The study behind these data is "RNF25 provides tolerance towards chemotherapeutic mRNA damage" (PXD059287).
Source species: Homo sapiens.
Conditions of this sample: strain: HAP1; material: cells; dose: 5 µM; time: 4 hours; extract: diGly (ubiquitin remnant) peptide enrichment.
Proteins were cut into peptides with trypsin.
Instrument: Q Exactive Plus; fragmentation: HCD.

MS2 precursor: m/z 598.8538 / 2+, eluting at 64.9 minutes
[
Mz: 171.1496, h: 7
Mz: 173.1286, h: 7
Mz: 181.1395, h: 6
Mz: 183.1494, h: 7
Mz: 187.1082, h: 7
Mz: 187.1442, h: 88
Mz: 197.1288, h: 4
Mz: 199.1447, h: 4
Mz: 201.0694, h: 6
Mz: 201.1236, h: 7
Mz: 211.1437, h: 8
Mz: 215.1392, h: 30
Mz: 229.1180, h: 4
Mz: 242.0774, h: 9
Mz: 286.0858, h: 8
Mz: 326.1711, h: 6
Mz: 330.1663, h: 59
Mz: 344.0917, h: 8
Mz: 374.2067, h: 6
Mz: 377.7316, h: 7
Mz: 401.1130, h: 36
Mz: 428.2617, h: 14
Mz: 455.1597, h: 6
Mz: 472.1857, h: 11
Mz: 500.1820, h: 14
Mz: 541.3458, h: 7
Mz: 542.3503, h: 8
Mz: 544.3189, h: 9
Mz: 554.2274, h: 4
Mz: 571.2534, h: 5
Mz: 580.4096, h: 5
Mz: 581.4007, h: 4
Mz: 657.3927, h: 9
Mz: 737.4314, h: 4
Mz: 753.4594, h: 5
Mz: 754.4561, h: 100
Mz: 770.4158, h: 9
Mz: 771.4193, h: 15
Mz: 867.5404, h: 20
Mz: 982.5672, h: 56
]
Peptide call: TLDLPIYVTR[+6.0201]
Assignment confidence: secure
Modified residues: a heavy SILAC label on R10
Elemental formula: C49[13C]6H91N13O16
Error: +1.9 ppm
Backbone bonds with an ion: 5 of 9
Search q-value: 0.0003
From protein: Coatomer subunit alpha (COPA, P53621)
Position in protein: 563-572
Organism: Homo sapiens
Annotation: 173.13 (VT-CO internal); 181.14 (y1+); 183.15 (LP-CO internal); 187.14 (a2+); 197.13 (b2-H2O+); 201.12 (VT internal); 211.14 (LP internal); 215.14 (b2+); 229.12 (LD internal); 326.17 (DLP internal); 330.17 (b3+); 374.21 (PIY internal); 377.73 (y6++); 544.32 (y4+); 737.43 (y6-NH3+); 754.46 (y6+); 867.54 (y7+); 982.57 (y8+)